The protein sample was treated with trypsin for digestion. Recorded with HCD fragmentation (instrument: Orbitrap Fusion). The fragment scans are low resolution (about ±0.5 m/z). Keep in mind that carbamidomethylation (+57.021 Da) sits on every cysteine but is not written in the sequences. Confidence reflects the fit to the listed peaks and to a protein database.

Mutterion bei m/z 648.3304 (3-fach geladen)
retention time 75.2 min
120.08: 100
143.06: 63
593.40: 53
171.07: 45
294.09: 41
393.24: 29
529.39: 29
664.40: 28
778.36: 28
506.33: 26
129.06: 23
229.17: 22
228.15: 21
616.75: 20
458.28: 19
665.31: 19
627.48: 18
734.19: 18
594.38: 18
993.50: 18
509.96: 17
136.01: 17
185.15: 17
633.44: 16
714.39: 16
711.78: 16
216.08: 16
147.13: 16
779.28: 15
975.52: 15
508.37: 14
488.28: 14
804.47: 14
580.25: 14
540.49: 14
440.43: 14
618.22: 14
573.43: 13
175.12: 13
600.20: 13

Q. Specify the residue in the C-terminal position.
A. Lysine, i.e. K.

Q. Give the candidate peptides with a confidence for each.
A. AVLNNSFGFGGTNASLVM(ox)K (almost certain)

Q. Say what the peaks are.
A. {"120.08": "Imm-F", "129.06": "y1-H2O", "143.06": "a2", "147.13": "y1", "171.07": "b2", "294.09": "y2", "393.24": "y3", "440.43": "y8^2", "488.28": "y4-H2O or y10-H2O^2", "506.33": "y4", "593.40": "y5", "594.38": "y5 M+1", "664.40": "y6", "778.36": "y7", "779.28": "y7 M+1", "975.52": "y10-H2O", "993.50": "y10"}

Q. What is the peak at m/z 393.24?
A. The ion y3 accounts for m/z 393.24: the last 3 residues (VMK), charge 1+.

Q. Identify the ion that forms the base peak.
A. Ion Imm-F is the peak at m/z 120.08: the immonium ion of phenylalanine.

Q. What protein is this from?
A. 3-oxoacyl-[acyl-carrier-protein] synthase 2 (fabF, A0A7Y7QS99, Sphingomonas sanguinis), residues 398 to 416 (shared; other genes: 5).

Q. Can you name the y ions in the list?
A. y1, y2, y3, y4, y5, y6, y7, y8 and y10.